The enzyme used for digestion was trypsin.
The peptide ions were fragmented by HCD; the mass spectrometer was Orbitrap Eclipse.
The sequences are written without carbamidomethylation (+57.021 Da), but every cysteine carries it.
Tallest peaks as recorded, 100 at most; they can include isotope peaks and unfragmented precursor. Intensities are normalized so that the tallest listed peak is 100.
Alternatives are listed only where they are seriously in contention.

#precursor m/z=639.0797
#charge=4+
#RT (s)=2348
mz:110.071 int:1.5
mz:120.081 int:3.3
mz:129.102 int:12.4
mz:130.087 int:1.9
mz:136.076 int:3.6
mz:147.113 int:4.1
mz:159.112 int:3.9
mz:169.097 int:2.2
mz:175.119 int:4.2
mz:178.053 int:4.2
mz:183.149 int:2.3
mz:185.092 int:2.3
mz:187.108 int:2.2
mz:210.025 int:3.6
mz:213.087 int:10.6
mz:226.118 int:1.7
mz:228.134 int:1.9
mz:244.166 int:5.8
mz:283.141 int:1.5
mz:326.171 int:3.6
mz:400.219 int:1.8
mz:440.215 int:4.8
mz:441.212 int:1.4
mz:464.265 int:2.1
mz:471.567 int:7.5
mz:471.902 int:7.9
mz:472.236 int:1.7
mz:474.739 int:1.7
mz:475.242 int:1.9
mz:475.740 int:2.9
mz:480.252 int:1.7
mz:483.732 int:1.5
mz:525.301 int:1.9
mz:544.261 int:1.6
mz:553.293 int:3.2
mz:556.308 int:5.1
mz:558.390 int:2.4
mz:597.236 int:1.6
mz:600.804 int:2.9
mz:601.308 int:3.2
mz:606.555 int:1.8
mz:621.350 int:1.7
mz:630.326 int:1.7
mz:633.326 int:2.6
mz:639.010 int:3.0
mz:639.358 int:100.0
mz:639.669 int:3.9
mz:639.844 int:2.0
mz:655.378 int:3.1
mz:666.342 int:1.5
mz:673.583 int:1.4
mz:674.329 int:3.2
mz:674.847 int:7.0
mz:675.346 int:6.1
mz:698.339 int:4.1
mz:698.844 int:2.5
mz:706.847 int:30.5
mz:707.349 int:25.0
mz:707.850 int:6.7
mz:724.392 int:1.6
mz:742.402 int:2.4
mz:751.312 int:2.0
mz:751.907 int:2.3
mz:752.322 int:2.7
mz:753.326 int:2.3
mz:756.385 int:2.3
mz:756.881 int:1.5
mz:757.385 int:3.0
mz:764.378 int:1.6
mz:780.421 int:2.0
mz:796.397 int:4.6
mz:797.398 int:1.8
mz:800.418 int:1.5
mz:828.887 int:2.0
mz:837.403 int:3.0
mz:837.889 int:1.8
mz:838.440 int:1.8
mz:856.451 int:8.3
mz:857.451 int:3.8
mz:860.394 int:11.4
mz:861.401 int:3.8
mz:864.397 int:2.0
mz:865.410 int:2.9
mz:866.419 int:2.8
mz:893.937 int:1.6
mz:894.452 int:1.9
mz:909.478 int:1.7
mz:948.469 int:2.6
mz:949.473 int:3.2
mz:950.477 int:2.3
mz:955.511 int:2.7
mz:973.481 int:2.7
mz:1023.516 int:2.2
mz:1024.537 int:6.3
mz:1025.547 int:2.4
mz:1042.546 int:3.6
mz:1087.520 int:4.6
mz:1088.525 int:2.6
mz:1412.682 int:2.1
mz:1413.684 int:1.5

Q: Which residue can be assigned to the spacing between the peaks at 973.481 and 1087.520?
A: The spacing comes out at 114.039. That corresponds to asparagine (N), residue mass 114.043.

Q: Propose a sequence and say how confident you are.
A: VKGGVDVSGGVSVPDINLGEGHM(ox)SVK (0.99)

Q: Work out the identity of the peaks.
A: 110.071 imm(H), 129.102 y(1)-H2O, 130.087 y(1)-NH3, 147.113 y(1), 326.171 internal PDI, 400.219 b(9)++, 440.215 internal PDIN, 471.567 y(13)+++, 471.902 y(13)+++ M+1, 472.236 y(13)+++ M+2, 480.252 y(4), 544.261 y(10)++, 556.308 b(6), 600.804 y(11)++, 601.308 y(11)++ M+1, 655.378 b(7), 674.329 y(6), 674.847 y(13)-CH4SO++, 675.346 y(13)-CH4SO++ M+1, 698.339 y(13)-NH3++, 698.844 y(13)-NH3++ M+1, 706.847 y(13)++, 707.349 y(13)++ M+1, 707.850 y(13)++ M+2, 724.392 b(8)-H2O, 742.402 b(8), 756.385 y(14)++, 756.881 y(14)++ M+1, 796.397 y(8)-CH4SO, 797.398 y(8)-CH4SO M+1, 838.440 b(10)-H2O, 856.451 b(10), 857.451 b(10) M+1, 860.394 y(8), 861.401 y(8) M+1, 909.478 y(9)-CH4SO, 955.511 b(11), 973.481 y(9), 1023.516 y(10)-CH4SO, 1024.537 b(12)-H2O, 1025.547 b(12)-H2O M+1, 1042.546 b(12), 1087.520 y(10), 1088.525 y(10) M+1, 1412.682 y(13), 1413.684 y(13) M+1

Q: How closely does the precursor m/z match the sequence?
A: m/z (calc) = 639.0799; error = -0.3 ppm.

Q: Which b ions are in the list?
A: b6, b7, b8, b9, b10, b11 and b12.

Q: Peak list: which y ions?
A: y1, y4, y6, y8, y9, y10, y11, y13 and y14.

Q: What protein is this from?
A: AHNAK nucleoprotein (Ahnak, E9Q616), residues 5339 to 5364.